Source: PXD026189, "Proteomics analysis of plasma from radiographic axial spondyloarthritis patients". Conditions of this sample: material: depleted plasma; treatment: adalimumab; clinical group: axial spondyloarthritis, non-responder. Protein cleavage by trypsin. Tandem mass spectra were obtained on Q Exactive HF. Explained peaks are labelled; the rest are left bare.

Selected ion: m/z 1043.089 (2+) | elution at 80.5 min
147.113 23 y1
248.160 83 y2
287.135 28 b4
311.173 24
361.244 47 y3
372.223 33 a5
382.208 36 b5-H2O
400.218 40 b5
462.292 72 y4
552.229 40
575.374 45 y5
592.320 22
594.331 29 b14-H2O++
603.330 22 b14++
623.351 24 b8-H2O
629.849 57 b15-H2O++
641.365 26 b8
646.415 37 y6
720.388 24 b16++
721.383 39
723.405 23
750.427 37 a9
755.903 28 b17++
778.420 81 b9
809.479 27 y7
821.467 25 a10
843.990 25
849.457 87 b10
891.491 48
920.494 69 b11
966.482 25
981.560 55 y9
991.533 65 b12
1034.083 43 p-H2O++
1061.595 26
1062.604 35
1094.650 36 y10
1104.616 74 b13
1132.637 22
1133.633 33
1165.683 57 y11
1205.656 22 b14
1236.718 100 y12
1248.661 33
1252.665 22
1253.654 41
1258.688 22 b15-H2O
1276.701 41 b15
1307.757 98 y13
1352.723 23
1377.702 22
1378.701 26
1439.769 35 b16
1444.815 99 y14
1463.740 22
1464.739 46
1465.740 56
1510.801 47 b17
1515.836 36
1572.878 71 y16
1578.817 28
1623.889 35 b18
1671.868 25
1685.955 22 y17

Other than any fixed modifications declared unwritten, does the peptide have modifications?
None.

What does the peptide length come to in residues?
It has 22 residues.

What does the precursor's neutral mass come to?
Subtract 1.00728 from the m/z and multiply the result by 2: 2084.163 Da.

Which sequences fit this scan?
ASAGLLGAHAAAITAYALTLTK
Posterior probability: 0.99
Probably mixed in: AGAFC[Carbamidomethyl]LSEDAGLGISSTASLR/2 at m/z 1042.01, with 721.383 = y7, 891.491 = y9, 1061.595 = y11, 1132.637 = y12, 1463.740 = y15